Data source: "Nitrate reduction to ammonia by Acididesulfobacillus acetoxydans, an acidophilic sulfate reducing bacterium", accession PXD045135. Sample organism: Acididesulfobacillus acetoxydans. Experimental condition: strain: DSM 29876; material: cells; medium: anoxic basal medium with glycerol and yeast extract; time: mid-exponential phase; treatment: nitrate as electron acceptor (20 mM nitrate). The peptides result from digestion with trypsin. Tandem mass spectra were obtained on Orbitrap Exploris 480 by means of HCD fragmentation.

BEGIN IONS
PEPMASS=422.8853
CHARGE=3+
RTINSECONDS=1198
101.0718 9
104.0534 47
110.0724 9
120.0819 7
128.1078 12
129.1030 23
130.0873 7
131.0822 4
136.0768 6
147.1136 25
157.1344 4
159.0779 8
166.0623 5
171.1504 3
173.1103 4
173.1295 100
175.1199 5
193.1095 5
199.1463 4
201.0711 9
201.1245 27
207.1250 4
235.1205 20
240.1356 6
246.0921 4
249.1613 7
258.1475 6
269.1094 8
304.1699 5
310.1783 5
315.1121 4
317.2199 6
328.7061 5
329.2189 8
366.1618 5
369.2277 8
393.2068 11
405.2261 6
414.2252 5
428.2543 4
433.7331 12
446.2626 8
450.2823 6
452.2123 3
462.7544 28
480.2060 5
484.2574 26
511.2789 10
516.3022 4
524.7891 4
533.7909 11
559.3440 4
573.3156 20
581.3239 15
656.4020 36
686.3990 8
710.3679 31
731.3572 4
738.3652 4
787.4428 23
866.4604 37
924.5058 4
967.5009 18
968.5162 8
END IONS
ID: MNPHMPLEGLK
How sure: very high, 99%
Other contenders: none
Mods: none
Precursor mass error: +6.3 ppm
Explained intensity: 33%
Cleavages seen: 8 of 10
Stretches of unproven order: M1-N2, G9-L10
Matched peaks: 104.0534 -> Imm-M | 110.0724 -> Imm-H | 129.1030 -> y1-18 | 130.0873 -> y1-17 | 147.1136 -> y1 | 246.0921 -> b2 | 317.2199 -> y3 | 328.7061 -> y6^2 | 366.1618 -> int. PHM | 428.2543 -> y4-18 | 446.2626 -> y4 | 452.2123 -> a4 | 462.7544 -> y8^2 | 480.2060 -> b4 | 511.2789 -> y9^2 | 559.3440 -> y5 | 656.4020 -> y6 | 787.4428 -> y7 | 924.5058 -> y8
Probable second peptide in the scan: TVVTGVEMFRK [z=3] - 201.1245 -> b2 | 450.2823 -> y3 | 581.3239 -> y4 | 710.3679 -> y5 | 866.4604 -> y7